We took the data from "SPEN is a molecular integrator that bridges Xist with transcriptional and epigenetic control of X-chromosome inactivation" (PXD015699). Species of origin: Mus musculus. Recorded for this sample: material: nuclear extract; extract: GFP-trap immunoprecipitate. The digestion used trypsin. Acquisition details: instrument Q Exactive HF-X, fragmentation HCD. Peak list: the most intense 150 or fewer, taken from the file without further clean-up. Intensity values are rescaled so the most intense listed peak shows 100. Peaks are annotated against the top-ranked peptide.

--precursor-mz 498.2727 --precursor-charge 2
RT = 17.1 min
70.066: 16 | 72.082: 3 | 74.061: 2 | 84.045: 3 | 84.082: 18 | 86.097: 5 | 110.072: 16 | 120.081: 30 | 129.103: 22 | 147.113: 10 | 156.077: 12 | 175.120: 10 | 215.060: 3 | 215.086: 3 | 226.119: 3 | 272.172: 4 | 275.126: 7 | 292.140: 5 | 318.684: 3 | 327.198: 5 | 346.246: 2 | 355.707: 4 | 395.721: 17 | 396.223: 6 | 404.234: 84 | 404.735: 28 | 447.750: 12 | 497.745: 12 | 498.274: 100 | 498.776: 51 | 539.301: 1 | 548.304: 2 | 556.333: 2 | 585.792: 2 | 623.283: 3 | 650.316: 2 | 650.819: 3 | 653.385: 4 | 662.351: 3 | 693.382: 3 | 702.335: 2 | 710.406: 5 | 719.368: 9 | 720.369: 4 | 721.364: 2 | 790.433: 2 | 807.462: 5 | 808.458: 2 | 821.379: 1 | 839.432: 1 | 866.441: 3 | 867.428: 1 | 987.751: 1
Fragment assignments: y1 +R at 175.120, y2 +P at 272.172, y5 +AGR at 556.333, y6 +P at 653.385, y6++ at 327.198, y7 +G at 710.406, y7++ at 355.707, y8 +P at 807.462, y8++ at 404.234, y9++ +S at 447.750, y5-NH3 at 539.301, y6-NH3++ at 318.684, y7-NH3 at 693.382, y8-NH3 at 790.433, y8-NH3++ at 395.721, a1 at 74.061, prec++ at 498.274, int(GPA) at 226.119, imm P at 70.066, y8-NH3++ 13C at 396.223, y8++ 13C at 404.735, prec++ 13C at 498.776, y8 13C at 808.458
Best match: TSPGPAGRPR, secure
Elemental formula: C41H70N16O13; Calculated monoisotopic mass: 994.5308 Da; Precursor error: +0.0 ppm; Explained intensity: 66%; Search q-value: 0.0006; Protein: NOC2 like nucleolar associated transcriptional repressor (Noc2l, J3QK52); Residues: 59-68; Species: Mus musculus; Residues the ladder does not order: A6-R8